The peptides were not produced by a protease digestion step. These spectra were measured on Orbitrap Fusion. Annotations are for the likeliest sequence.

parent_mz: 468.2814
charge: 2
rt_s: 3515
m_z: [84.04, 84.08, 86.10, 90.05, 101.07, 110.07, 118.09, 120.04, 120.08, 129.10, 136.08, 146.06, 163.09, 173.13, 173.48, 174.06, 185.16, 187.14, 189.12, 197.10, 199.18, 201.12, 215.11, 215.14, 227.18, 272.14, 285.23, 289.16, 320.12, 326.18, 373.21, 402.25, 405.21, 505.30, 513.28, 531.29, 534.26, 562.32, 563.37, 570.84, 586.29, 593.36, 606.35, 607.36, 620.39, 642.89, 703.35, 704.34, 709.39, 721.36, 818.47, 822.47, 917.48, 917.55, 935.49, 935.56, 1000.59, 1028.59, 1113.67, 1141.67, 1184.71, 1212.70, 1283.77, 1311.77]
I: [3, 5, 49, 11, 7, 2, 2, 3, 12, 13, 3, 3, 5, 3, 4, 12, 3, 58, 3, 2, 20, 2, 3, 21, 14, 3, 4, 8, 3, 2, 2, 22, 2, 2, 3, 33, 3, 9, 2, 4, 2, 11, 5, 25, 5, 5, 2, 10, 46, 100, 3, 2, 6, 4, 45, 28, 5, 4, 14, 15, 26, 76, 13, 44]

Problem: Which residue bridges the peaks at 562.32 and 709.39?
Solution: Gap: 147.07 | Match: phenylalanine (F) | Residue mass: 147.07

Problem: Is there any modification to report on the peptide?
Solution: No modifications to list.

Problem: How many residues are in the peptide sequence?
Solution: 9 amino acid residues.

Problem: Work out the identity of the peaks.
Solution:
118.09: y1
505.30: y5
562.32: y6
709.39: y7
822.47: y8
227.18: b2
818.47: b8
201.12: y2-18
199.18: a2
935.56: precursor
84.08: imm. K-17
86.10: imm. L/I
120.08: imm. F

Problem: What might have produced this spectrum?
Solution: {"LLFGGTKTV": 0.99}

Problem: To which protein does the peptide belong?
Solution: Cytochrome P450 2F1 (CYP2F1, P24903), residues 295 to 303.